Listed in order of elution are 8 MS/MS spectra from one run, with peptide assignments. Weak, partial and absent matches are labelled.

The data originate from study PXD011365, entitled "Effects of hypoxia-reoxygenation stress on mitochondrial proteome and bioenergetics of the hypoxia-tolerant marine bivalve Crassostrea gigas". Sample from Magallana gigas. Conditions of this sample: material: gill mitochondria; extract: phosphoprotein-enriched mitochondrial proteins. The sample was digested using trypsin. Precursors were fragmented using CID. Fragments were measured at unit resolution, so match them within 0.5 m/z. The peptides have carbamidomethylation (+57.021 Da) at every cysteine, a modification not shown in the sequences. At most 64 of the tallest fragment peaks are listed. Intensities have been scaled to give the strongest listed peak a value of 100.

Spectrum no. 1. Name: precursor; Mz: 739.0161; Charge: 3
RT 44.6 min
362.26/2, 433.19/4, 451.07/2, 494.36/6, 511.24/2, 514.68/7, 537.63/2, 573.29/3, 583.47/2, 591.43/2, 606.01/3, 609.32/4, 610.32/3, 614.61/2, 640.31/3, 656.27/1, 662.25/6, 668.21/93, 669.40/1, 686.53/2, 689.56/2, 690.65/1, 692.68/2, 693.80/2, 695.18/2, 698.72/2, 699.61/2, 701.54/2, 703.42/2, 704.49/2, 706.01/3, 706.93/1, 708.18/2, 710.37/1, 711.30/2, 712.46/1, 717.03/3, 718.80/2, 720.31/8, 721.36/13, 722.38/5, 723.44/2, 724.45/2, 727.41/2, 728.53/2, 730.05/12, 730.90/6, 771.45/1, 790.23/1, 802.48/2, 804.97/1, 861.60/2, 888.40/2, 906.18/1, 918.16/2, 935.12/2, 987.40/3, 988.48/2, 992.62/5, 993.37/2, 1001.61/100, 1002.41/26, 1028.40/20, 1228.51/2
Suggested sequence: NVPEN[Deamidated]SEKELSPSEQAQAEK
Reliability: 70%
Competing matches: none close
Assigned peaks:
| m/z | ion |
|---|---|
| 987.40 | y_9+ |
| 494.36 | y_9++ |
| 1001.61 | y_18++ |
| 668.21 | y_18+++ |
| 1028.40 | b_9+ |
| 514.68 | b_9++ |
| 992.62 | y_18-H2O++ |
| 988.48 | y_9+ iso1 |

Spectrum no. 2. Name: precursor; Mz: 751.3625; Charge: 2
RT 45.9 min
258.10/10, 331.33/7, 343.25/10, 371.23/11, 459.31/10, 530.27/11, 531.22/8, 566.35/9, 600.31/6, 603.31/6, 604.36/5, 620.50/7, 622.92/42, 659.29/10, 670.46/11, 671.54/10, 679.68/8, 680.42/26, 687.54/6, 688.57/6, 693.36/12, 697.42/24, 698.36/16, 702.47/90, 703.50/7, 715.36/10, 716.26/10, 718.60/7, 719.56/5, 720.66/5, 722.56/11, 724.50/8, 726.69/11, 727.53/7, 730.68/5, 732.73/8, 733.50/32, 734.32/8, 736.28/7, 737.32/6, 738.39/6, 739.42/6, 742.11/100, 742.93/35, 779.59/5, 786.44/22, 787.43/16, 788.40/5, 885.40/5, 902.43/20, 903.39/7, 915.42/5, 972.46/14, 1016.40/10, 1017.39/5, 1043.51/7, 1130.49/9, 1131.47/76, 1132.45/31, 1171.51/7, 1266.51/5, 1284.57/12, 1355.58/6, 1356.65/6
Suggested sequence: AADLNN[Deamidated]DQEAQIAK
Reliability: 55%
Competing matches: AADLN[Deamidated]NDQEAQIAK, 45%
The fragments leave the site open.
Assigned peaks (first sequence):
| m/z | ion |
|---|---|
| 331.33 | y_3+ +IAK |
| 459.31 | y_4+ +Q |
| 530.27 | y_5+ +A |
| 659.29 | y_6+ +E |
| 787.43 | y_7+ +Q |
| 902.43 | y_8+ +D |
| 1131.47 | y_10+ +NN[Deamidated] |
| 566.35 | y_10++ |
| 622.92 | y_11++ +L |
| 680.42 | y_12++ +D |
| 258.10 | b_3+ +AAD |
| 371.23 | b_4+ +L |
| 600.31 | b_6+ +NN[Deamidated] |
| 715.36 | b_7+ +D |
| 972.46 | b_9+ +QE |
| 1043.51 | b_10+ +A |
| 1171.51 | b_11+ +Q |
| 1284.57 | b_12+ +I |
| 1355.58 | b_13+ +A |
| 885.40 | y_8-NH3+ |
| 1266.51 | b_12-H2O+ |
| 343.25 | a_4+ |
| 742.11 | precursor-H2O++ |
| 788.40 | y_7+ iso1 |
| 903.39 | y_8+ iso1 |
| 1132.45 | y_10+ iso1 |
| 1356.65 | b_13+ iso1 |

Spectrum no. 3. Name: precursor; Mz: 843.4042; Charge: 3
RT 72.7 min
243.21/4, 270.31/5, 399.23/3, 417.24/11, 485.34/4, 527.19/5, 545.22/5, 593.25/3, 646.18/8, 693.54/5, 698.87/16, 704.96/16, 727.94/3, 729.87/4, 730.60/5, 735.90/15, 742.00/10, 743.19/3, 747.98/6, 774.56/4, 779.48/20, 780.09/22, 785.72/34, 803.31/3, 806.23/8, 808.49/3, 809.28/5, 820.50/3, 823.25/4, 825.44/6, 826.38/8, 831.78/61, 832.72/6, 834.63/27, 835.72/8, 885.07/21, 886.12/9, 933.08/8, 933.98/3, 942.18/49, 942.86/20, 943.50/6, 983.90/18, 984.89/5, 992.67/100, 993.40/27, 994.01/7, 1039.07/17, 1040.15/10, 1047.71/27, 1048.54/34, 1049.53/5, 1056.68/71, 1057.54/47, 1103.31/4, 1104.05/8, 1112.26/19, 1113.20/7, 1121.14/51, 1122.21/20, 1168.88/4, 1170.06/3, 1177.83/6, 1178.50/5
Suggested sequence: SSLEQTNTGGVYEICCTE[Methyl]KPLK
Reliability: 80%
Competing matches: none close
Assigned peaks:
| m/z | ion |
|---|---|
| 485.34 | y_4+ |
| 727.94 | y_11++ |
| 806.23 | y_13++ +GV |
| 834.63 | y_14++ +G |
| 885.07 | y_15++ +T |
| 942.18 | y_16++ +N |
| 992.67 | y_17++ +T |
| 1056.68 | y_18++ +Q |
| 704.96 | y_18+++ |
| 1121.14 | y_19++ +E |
| 1177.83 | y_20++ +L |
| 785.72 | y_20+++ |
| 417.24 | b_4+ |
| 545.22 | b_5+ +Q |
| 646.18 | b_6+ +T |
| 820.50 | b_15++ |
| 933.08 | y_16-H2O++ |
| 1047.71 | y_18-H2O++ |
| 1112.26 | y_19-H2O++ |
| 399.23 | b_4-H2O+ |
| 527.19 | b_5-H2O+ |

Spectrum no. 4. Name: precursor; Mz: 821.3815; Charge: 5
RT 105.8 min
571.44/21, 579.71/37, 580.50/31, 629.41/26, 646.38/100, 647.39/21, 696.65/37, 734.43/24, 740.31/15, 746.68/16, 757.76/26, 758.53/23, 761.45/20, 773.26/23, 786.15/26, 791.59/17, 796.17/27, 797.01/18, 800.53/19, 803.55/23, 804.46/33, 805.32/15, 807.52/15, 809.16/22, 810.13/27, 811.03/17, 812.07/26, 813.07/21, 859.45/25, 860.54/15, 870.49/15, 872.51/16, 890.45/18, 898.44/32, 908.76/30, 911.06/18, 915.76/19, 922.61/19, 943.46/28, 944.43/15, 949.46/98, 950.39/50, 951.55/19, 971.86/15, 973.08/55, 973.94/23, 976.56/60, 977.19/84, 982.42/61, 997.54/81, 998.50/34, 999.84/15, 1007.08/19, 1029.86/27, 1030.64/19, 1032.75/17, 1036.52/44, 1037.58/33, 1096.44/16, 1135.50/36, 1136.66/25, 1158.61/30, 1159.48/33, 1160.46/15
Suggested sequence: AKSEVLEEEGLSQSHEFYHALTEDDVPDEAENMKPK isolated at M+1
Reliability: 80%
Competing matches: AKSEVLEEEGLSQ[Deamidated]SHEFYHALTEDDVPDEAENMKPK, 5%
Either deamidation, or the instrument picked a heavier isotope.
Assigned peaks (first sequence):
| m/z | ion |
|---|---|
| 1158.61 | y_10+ |
| 1032.75 | b_18++ |
| 949.46 | b_25+++ |
| 982.42 | b_26+++ +V |

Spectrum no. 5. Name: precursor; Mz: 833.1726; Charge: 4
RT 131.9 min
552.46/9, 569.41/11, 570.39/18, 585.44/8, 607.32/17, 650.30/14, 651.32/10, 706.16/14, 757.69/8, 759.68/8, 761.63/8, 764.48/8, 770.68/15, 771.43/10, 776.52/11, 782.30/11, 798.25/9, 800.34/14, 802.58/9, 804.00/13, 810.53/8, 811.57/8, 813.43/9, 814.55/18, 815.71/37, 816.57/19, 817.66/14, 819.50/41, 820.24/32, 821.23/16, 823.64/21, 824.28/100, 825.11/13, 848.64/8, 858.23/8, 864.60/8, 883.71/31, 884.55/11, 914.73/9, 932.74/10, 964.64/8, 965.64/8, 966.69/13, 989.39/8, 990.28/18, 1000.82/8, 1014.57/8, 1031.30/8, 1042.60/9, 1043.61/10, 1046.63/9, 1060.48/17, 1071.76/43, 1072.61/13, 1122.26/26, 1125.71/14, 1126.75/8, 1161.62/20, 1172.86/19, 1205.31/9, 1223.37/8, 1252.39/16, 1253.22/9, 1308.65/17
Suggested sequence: SLKDDPDLTTTYNVLIEAVDNGQPPQSNRK isolated at M+1
Reliability: 80%
Competing matches: none close
Assigned peaks:
| m/z | ion |
|---|---|
| 1125.71 | y_10+ |
| 883.71 | y_16++ |
| 990.28 | y_18++ +NV |
| 1071.76 | y_19++ +Y |
| 1122.26 | y_20++ +T |
| 1172.86 | y_21++ +T |
| 1223.37 | y_22++ +T |
| 815.71 | y_22+++ |
| 1000.82 | y_27+++ |
| 1252.39 | b_23++ |
| 782.30 | y_21+++ or b_14++ |
| 1126.75 | y_10+ iso1 |

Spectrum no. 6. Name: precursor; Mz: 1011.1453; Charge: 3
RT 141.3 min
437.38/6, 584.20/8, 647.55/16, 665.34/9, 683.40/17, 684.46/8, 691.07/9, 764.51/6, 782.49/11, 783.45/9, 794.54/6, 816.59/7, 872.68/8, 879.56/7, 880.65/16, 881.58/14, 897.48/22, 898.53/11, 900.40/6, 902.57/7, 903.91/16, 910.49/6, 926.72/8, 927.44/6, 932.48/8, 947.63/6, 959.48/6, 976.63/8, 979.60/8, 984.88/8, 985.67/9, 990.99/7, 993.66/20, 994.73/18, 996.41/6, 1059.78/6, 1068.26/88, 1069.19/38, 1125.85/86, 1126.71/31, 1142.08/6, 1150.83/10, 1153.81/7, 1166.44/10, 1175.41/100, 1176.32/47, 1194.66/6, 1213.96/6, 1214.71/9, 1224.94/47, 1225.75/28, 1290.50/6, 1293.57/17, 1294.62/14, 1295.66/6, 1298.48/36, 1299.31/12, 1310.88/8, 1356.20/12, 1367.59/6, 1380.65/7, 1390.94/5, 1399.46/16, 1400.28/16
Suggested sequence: YASDFVVDPWGLETASPNDVHLQVEN[Deamidated]K
Reliability: 40%
Competing matches: YASDFVVDPWGLETASPNDVHLQ[Deamidated]VENK, 25%; YASDFVVDPWGLETASPN[Deamidated]DVHLQVENK, 20%
The fragments leave the site open.
Assigned peaks (first sequence):
| m/z | ion |
|---|---|
| 647.55 | y_11++ |
| 1380.65 | y_12+ +S |
| 691.07 | y_12++ |
| 926.72 | y_17++ |
| 1068.26 | y_19++ +PW |
| 1125.85 | y_20++ +D |
| 1175.41 | y_21++ +V |
| 1224.94 | y_22++ +V |
| 1298.48 | y_23++ +F |
| 1399.46 | y_25++ +SD |
| 437.38 | b_4+ |
| 584.20 | b_5+ +F |
| 683.40 | b_6+ +V |
| 782.49 | b_7+ +V |
| 897.48 | b_8+ +D |
| 665.34 | b_6-H2O+ |
| 764.51 | b_7-H2O+ |
| 879.56 | b_8-H2O+ |
| 1142.08 | b_21-H2O++ |
| 684.46 | b_6+ iso1 |
| 898.53 | b_8+ iso1 |

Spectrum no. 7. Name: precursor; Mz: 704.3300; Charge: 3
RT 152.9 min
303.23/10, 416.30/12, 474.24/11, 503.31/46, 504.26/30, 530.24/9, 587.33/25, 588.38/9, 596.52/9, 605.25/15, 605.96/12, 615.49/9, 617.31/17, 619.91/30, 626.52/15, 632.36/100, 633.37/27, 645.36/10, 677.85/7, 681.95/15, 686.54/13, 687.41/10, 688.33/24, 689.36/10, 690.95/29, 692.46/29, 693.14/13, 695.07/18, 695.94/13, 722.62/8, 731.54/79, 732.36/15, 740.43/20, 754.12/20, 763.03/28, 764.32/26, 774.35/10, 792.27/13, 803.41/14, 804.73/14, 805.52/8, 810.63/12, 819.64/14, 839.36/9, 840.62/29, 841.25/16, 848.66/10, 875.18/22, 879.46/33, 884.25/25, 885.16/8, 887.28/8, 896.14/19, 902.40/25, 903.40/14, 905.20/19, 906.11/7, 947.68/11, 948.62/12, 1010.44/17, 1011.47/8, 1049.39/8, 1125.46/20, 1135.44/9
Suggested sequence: DTQELTDVFDDTVESLQR
Reliability: 99%
Competing matches: none close
Bond coverage: 10 of 17; Cleavage: one end was not made by the enzyme; Order not fixed by the main ion series: D1-E4, F9-T12, Q17-R18
Assigned peaks:
| m/z | ion |
|---|---|
| 303.23 | y_2+ +QR |
| 416.30 | y_3+ +L |
| 503.31 | y_4+ +S |
| 632.36 | y_5+ +E |
| 605.25 | y_10++ |
| 763.03 | y_13++ +TDV |
| 819.64 | y_14++ +L |
| 474.24 | b_4+ |
| 587.33 | b_5+ +L |
| 688.33 | b_6+ +T |
| 803.41 | b_7+ +D |
| 902.40 | b_8+ +V |
| 690.95 | b_12++ |
| 740.43 | b_13++ +V |
| 848.66 | b_15++ +ES |
| 905.20 | b_16++ +L |
| 681.95 | b_12-H2O++ |
| 731.54 | y_6+ or b_13-H2O++ |
| 588.38 | b_5+ iso1 |
| 633.37 | y_5+ iso1 |
| 689.36 | b_6+ iso1 |
| 903.40 | b_8+ iso1 |

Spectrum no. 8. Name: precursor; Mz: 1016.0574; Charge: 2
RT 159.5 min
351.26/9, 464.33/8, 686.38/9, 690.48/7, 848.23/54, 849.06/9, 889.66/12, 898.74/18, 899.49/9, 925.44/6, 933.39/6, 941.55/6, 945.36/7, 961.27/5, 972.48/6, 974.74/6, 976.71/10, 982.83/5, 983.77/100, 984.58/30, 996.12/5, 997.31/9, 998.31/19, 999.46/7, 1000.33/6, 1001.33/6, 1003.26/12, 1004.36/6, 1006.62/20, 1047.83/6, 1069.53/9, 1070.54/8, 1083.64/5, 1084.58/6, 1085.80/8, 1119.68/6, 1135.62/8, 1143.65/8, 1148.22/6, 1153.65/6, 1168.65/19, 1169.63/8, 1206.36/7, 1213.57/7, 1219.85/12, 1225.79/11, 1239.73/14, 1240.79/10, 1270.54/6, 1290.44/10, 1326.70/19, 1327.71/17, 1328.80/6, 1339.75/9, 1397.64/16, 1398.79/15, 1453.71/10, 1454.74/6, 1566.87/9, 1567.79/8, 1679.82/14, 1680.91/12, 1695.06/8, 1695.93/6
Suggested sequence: SM[Oxidation]TPSLASAVEHLLLIFGK isolated at M+1
Reliability: 99%
Competing matches: none close
Bond coverage: 11 of 18; Order not fixed by the main ion series: S1-M2, P4-L6, E11-L13, F17-K19
Assigned peaks:
| m/z | ion |
|---|---|
| 351.26 | y_3+ +FGK |
| 464.33 | y_4+ +I |
| 690.48 | y_6+ +LL |
| 1069.53 | y_9+ +EHL |
| 1168.65 | y_10+ +V |
| 1239.73 | y_11+ +A |
| 1326.70 | y_12+ +S |
| 1397.64 | y_13+ +A |
| 1695.06 | y_16+ +PSL |
| 848.23 | y_16++ |
| 898.74 | y_17++ +T |
| 1453.71 | b_14+ |
| 1566.87 | b_15+ +L |
| 1679.82 | b_16+ +I |
| 889.66 | y_17-H2O++ |
| 686.38 | b_7-H2O+ |
| 933.39 | a_10+ |
| 1006.62 | precursor-H2O++ |
| 1169.63 | y_10+ iso1 |
| 1240.79 | y_11+ iso1 |
| 1327.71 | y_12+ iso1 |
| 1398.79 | y_13+ iso1 |
| 1454.74 | b_14+ iso1 |
| 1567.79 | b_15+ iso1 |
| 1680.91 | b_16+ iso1 |
| 1695.93 | y_16+ iso1 |